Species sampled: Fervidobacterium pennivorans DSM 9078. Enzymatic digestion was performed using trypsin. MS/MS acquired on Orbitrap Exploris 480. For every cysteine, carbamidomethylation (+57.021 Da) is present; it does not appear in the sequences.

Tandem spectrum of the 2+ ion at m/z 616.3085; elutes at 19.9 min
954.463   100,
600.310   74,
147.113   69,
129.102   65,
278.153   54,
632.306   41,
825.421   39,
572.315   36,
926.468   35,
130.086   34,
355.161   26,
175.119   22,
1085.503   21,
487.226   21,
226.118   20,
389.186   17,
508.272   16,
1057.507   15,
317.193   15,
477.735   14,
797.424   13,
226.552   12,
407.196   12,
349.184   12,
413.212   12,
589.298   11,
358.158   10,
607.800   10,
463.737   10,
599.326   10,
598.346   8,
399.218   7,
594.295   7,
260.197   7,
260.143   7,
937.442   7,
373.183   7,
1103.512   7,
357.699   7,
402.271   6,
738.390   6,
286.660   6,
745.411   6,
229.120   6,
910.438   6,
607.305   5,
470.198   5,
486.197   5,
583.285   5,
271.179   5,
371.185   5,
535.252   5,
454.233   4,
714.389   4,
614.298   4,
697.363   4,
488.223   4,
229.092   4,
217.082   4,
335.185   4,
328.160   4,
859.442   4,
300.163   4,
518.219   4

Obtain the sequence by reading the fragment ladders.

The 2+ precursor at m/z 616.3085 corresponds to a neutral mass of 1230.602 Da.

y ladder from the C-terminus, baseline water + proton = 19.018:
y1 147.113: +128.095 = K
y2 278.153: +131.040 = M
y3 407.196: +129.043 = E
y4 535.252: +128.056 = Q
y5 632.306: +97.054 = P
y7 859.442: +227.136 = possibly A + R, or L/I + N, or Q + V
Intact peptide (MH+) less the final y ion: 372.17 = a gap consistent with W + W

Here is the b series, read from the N-terminus and starting from a proton (1.007):
b2 217.082: +216.075 = possibly D + T, or E + S
b3 373.183: +156.101 = R
b4 487.226: +114.043 = N
b5 600.310: +113.084 = L/I
b6 697.363: +97.053 = P
b7 825.421: +128.058 = Q
b8 954.463: +129.042 = E
b9 1085.503: +131.040 = M
From the last b ion up to MH+ less water: 128.10 = K

From these steps alone: [gap 216.075]RNLPQEMK. Leu and Ile weigh the same, so both are written L.

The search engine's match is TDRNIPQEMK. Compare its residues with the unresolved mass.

TD weighs 216.075, for the gap of 216.075.
The peptide's calculated mass is 1230.603 Da.

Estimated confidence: 99%
Peak annotations: 147.113 = y1, 278.153 = y2, 407.196 = y3, 535.252 = y4, 632.306 = y5, 859.442 = y7, 508.272 = y8²⁺, 217.082 = b2, 373.183 = b3, 487.226 = b4, 600.310 = b5, 697.363 = b6, 349.184 = b6²⁺, 825.421 = b7, 413.212 = b7²⁺, 954.463 = b8, 477.735 = b8²⁺, 1085.503 = b9, 129.102 = y1-H2O, 130.086 = y1-NH3, 260.143 = y2-H2O, 389.186 = y3-H2O, 614.298 = y5-H2O, 470.198 = b4-NH3, 583.285 = b5-NH3, 937.442 = b8-NH3, 572.315 = a5, 797.424 = a7, 926.468 = a8, 1057.507 = a9, 607.305 = p-H2O²⁺, 607.800 = p-NH3²⁺, 226.118 = internal PQ, 355.161 = internal PQE